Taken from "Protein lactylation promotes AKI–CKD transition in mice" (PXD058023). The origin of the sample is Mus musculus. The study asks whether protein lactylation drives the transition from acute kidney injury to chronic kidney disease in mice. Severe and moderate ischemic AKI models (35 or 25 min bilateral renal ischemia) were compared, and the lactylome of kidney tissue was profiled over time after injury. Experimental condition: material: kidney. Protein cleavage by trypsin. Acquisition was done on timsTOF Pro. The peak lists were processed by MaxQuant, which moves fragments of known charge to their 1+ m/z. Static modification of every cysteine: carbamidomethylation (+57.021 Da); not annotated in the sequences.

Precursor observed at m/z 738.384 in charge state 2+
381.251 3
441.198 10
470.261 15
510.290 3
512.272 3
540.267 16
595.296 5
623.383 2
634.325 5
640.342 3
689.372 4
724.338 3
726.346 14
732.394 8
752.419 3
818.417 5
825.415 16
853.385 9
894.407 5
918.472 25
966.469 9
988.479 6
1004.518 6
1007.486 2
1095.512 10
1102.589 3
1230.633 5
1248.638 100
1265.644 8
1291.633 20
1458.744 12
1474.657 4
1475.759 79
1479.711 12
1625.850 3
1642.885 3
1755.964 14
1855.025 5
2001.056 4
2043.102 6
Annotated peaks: y4 = 689.372, y5 = 818.417, y7 = 1004.518, y9 = 1248.638, y9-H2O = 1230.633, b6-H2O = 640.342, p = 1475.759
Peptide: NLPFSVENK(+86.04)WR (confidence 0.40)
Neutral mass: 1474.753 Da